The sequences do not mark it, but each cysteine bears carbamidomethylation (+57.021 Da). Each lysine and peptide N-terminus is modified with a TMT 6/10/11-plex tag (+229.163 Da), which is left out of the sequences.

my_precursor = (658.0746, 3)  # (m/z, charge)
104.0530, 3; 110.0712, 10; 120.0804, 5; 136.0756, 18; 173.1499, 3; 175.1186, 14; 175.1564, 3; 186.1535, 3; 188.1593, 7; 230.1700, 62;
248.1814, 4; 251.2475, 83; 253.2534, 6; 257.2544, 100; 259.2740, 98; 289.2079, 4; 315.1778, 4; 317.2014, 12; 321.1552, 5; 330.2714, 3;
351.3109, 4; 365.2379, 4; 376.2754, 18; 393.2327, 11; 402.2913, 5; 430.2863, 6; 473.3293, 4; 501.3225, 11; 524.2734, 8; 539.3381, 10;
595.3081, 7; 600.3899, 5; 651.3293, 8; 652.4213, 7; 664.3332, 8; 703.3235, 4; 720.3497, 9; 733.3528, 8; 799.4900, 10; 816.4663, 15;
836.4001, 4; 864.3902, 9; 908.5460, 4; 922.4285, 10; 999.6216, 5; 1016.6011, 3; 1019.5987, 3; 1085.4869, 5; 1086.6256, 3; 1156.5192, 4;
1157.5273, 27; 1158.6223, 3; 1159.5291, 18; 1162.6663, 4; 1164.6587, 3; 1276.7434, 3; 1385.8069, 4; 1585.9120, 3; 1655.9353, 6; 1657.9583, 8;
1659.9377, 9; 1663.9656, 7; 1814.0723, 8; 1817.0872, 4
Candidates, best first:
1. SIAVTDKFIYK	0.99
Molecular formula: C85[13C]12H157N16[15N]3O23
Calculated mass: 1971.2013 Da
Error: +0.3 ppm
Explained intensity: 25%
From protein: Myosin I (MGAL_10B026150, A0A8B6BZN5)
Protein positions: 1597-1607
Protein's organism: Mytilus galloprovincialis
Order not fixed by the main ion series: T5-D6
Peak labels:
- 376.2754: y1
- 539.3381: y2
- 652.4213: y3
- 799.4900: y4
- 317.2014: b1
- 430.2863: b2
- 501.3225: b3
- 600.3899: b4
- 816.4663: b6
- 289.2079: a1
- 402.2913: a2
- 473.3293: a3
- 120.0804: immonium F
- 136.0756: immonium Y
- 230.1700: cleaved tag

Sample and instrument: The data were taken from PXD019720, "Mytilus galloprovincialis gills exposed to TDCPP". Organism(s): Mytilus galloprovincialis. The sample: run type: fraction series; material: gills; mixed conditions: control, solvent control (acetone) and TDCPP 10 µg/L at 7 and 28 days; extract: high pH reversed-phase peptide fraction; fraction: fraction 7. Cleaved with trypsin. For these measurements the instrument was LTQ Orbitrap Elite.